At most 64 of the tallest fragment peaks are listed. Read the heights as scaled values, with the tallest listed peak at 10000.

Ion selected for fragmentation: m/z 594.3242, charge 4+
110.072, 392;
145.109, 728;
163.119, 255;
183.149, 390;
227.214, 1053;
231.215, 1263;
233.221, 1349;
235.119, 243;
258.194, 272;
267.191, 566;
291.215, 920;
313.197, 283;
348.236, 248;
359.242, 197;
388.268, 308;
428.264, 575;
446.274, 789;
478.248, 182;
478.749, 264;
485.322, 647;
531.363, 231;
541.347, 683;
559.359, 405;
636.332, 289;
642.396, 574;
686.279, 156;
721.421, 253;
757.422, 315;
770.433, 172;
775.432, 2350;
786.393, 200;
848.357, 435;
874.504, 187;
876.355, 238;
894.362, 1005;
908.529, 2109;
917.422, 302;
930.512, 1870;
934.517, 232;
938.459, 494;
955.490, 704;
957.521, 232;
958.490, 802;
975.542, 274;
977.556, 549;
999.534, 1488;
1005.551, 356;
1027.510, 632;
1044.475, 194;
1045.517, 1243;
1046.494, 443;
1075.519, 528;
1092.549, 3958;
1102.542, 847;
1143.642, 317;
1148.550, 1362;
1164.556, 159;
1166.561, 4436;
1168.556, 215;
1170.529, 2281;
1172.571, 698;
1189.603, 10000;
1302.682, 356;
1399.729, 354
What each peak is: 291.215 = y1 +K(+144.10); 388.268 = y2 +P; 485.322 = y3 +P; 955.490 = y7; 478.248 = y7^2; 1092.549 = y8 +H; 1189.603 = y9 +P; 1302.682 = y10 +L; 1399.729 = y11 +P; 258.194 = b1 +(+144.10)-I; 359.242 = b2 +T; 446.274 = b3 +S; 559.359 = b4 +I; 775.432 = b6 +TD; 874.504 = b7 +V; 975.542 = b8 +T; 938.459 = y7-NH3; 1075.519 = y8-NH3; 1172.571 = y9-NH3; 428.264 = b3-H2O; 541.347 = b4-H2O; 642.396 = b5-H2O; 757.422 = b6-H2O; 531.363 = a4; 235.119 = internal-PH; 110.072 = H immonium; 145.109 = tag ion
Peptide call: (+144.10)-ITSITDVTPLPHN(-17.03)GC(+57.02)RPPK(+144.10) - 70%
Observed mass: 2373.268 Da

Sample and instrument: Source species: Neisseria gonorrhoeae. Sample conditions: material: cells; medium: GC agar; time: 20 h growth; extract: whole-cell lysate, tryptic peptides; itraq channels: reference strain ATCC 49226 (114) and three cephalosporin-resistant clinical isolates (115, 116, 117). The protein sample was treated with trypsin for digestion. Acquired on Q Exactive.